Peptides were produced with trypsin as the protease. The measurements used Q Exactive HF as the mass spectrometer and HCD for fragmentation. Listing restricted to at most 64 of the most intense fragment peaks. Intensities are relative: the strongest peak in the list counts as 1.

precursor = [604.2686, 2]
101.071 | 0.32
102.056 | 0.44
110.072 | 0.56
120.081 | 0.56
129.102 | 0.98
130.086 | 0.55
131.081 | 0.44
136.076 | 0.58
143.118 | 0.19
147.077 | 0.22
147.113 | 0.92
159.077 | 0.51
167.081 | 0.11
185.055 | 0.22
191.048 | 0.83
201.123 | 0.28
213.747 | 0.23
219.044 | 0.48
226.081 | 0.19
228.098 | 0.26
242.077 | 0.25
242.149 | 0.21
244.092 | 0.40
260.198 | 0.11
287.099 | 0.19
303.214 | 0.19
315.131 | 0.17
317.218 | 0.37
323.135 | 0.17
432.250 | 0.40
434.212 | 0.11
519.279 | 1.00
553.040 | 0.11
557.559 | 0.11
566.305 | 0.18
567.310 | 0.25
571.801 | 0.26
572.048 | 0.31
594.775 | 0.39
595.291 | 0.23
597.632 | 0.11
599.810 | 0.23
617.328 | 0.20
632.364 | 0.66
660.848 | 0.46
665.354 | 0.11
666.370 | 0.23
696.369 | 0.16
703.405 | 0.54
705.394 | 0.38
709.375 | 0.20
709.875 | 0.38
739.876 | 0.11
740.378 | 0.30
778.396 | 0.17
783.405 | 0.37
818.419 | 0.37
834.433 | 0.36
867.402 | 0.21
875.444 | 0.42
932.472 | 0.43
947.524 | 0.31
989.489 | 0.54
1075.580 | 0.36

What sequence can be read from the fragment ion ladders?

At charge 2+, a precursor m/z of 604.2686 gives a neutral mass of 1206.523 Da.

y ladder (C-terminus first), start = water + proton (19.018):
y1 147.113: +128.095 = K
y2 260.198: +113.085 = L/I
y3 317.218: +57.020 = G
y4 432.250: +115.032 = maybe D
y5 519.279: +87.029 = S
y6 632.364: +113.085 = L/I
y7 703.405: +71.041 = A
y8 818.419: +115.014 = D
y9 875.444: +57.025 = G
y10 932.472: +57.028 = G
y11 989.489: +57.017 = G
Gap from the last y ion to MH+: 218.04 = maybe C + D; order not shown

These steps get as far as [218.04]GGGDALS[115.032]GLK, leaving the gaps open. Any L could be I.

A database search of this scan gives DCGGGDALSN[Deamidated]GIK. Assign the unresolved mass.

218.04 = DC (calculated 218.036)
115.032 = N[Deamidated] (calculated 115.027)
Whole peptide: calculated 1206.519 Da, measured 1206.523.

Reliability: 0.99
Fragment matches:
y1+ 147.11
y2+ 260.20
y3+ 317.22
y4+ 432.25
y5+ 519.28
y6+ 632.36
y7+ 703.41
y8+ 818.42
y9+ 875.44
y10+ 932.47
y11+ 989.49
b2+ 219.04
y1-H2O+ 129.10
y1-NH3+ 130.09
a2+ 191.05
internal-GDA 244.09
internal-GGGD 287.10